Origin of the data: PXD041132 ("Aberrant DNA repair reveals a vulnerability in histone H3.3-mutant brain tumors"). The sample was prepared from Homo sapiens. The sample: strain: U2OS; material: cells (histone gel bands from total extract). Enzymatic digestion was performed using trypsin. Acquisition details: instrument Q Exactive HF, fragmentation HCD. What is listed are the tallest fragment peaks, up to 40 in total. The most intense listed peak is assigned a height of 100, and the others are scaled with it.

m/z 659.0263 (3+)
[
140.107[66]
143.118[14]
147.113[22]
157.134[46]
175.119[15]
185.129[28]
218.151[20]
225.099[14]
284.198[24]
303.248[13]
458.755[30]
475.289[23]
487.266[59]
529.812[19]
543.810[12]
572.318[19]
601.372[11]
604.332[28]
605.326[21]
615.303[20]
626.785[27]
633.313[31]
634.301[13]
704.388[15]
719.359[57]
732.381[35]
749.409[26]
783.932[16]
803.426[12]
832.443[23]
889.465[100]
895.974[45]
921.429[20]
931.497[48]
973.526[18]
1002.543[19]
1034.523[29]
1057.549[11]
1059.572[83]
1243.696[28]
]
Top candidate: IASHSHVK[+56.0262]GLGLDESGLAK, 0.90
Elemental formula: C86H143N25O28 | Precursor mass error: +1.8 ppm | Matched intensity: 74% | Bond coverage: 14 of 18 | Species: Homo sapiens | Neutral mass: 1974.057 Da | Residues whose order the peaks leave open: S3-H4, S5-H6, S15-L17
Annotation:
[
140.107[66] [?]
143.118[14] [?]
147.113[22] [y1]
157.134[46] [a2]
175.119[15] [?]
185.129[28] [b2]
218.151[20] [y2]
225.099[14] [int. SH]
284.198[24] [int. VK[+56.0262]]
303.248[13] [?]
458.755[30] [b8 2+]
475.289[23] [y5]
487.266[59] [b9 2+]
529.812[19] [?]
543.810[12] [b10 2+]
572.318[19] [b11 2+]
601.372[11] [?]
604.332[28] [y6]
605.326[21] [?]
615.303[20] [b6-H2O]
626.785[27] [?]
633.313[31] [b6]
634.301[13] [?]
704.388[15] [a7]
719.359[57] [y7]
732.381[35] [b7]
749.409[26] [?]
783.932[16] [y15 2+]
803.426[12] [?]
832.443[23] [y8]
889.465[100] [y9]
895.974[45] [y17 2+]
921.429[20] [?]
931.497[48] [y18 2+]
973.526[18] [b9]
1002.543[19] [y10]
1034.523[29] [?]
1057.549[11] [?]
1059.572[83] [y11]
1243.696[28] [y12]
]